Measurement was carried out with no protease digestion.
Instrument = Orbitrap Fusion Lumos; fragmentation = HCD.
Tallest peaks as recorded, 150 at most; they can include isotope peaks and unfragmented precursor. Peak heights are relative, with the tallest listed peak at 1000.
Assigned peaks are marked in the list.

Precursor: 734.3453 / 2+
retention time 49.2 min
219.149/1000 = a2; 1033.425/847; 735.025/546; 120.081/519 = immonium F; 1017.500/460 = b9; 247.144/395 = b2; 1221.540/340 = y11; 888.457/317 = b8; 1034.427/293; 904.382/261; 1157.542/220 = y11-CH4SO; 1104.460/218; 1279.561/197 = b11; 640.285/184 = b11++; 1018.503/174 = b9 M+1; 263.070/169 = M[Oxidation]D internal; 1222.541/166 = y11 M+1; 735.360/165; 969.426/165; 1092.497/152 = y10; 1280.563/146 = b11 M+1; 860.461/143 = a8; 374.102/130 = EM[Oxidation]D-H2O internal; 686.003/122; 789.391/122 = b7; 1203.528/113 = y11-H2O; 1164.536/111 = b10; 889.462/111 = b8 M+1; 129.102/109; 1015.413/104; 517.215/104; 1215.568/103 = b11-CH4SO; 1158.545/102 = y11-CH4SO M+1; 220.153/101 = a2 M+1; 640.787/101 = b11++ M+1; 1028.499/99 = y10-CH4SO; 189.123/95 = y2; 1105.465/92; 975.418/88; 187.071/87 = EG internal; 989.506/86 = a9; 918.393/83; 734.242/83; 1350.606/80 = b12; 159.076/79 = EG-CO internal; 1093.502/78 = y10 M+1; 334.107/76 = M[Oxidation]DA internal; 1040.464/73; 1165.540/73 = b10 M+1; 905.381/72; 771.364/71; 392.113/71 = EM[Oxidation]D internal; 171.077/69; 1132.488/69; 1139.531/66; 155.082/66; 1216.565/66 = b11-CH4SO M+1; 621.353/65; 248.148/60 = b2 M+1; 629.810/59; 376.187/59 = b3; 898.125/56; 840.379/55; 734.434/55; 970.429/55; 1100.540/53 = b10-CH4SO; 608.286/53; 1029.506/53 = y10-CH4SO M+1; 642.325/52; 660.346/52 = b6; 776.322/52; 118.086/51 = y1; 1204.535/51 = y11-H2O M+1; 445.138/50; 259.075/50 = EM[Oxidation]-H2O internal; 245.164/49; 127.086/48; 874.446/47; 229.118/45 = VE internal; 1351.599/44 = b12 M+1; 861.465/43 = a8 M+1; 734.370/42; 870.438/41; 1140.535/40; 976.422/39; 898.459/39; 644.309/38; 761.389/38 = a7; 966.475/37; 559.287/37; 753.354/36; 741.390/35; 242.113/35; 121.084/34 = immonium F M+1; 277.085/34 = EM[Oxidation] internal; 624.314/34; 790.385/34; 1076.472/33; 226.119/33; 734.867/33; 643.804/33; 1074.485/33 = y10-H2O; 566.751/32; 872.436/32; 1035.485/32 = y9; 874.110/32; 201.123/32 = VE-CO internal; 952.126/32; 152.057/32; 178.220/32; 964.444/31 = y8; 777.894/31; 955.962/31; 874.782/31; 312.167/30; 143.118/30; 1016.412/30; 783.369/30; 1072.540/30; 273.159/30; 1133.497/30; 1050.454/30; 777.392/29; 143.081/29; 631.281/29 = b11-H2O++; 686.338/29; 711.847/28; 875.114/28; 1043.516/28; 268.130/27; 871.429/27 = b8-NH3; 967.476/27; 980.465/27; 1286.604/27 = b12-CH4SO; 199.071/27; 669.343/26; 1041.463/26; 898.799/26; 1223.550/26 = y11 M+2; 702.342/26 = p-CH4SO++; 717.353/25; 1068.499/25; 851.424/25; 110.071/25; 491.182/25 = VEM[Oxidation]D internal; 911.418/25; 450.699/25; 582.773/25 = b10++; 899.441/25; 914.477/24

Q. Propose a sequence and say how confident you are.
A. FVEGAREVEM[Oxidation]DAV
ID confidence: very high, 99%

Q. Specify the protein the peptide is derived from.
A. Carbamoyl-phosphate synthase [ammonia], mitochondrial (CPS1, P31327), residues 1169 to 1181.

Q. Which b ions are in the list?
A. b2, b3, b6, b7, b8, b9, b10, b11 and b12.

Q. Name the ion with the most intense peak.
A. It is a2 at m/z 219.149: the first 2 residues (FV), charge 1+, minus CO.